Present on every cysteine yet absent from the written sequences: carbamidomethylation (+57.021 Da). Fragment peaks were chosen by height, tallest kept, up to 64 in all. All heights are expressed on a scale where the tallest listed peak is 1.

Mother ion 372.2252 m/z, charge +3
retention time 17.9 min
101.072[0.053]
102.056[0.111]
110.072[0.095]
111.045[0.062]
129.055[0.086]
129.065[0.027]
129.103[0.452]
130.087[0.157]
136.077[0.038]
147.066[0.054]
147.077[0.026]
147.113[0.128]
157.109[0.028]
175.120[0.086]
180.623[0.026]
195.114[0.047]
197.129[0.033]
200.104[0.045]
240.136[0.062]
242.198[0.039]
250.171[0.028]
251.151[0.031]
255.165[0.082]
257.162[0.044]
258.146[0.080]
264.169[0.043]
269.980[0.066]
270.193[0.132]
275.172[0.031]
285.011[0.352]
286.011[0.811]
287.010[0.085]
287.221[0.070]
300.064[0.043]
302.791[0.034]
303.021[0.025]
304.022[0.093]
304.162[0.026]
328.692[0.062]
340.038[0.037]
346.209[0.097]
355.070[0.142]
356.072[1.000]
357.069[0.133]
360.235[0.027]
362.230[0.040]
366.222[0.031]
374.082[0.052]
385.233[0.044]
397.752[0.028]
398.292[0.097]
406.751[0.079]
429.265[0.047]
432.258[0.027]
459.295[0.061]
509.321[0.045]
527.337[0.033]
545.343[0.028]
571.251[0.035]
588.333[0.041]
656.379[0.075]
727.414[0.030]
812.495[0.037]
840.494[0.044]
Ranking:
1. RLKEELAQK | confident, 99%
Molecular formula: C48H87N15O15
Precursor error: +2.8 ppm
Backbone bonds with an ion: 7 of 8
Stretches of unproven order: R1-L2
Assigned peaks:
- 101.072: imm(Q)
- 102.056: imm(E)
- 129.103: y(1)-H2O
- 130.087: y(1)-NH3
- 147.113: y(1)
- 242.198: a(2)
- 255.165: b(4)-H2O^2
- 257.162: y(2)-H2O
- 258.146: y(2)-NH3
- 264.169: b(4)^2
- 270.193: b(2)
- 275.172: y(2)
- 328.692: b(5)^2
- 346.209: y(3)
- 366.222: parent-H2O^3
- 385.233: b(6)^2
- 398.292: b(3)
- 459.295: y(4)
- 509.321: b(4)-H2O
- 527.337: b(4)
- 588.333: y(5)
- 656.379: b(5)
- 840.494: b(7)

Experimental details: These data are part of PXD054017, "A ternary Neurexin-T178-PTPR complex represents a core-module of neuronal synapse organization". The study covers Mus musculus and Rattus norvegicus. Peptides were produced with trypsin as the protease. Precursors were fragmented using HCD.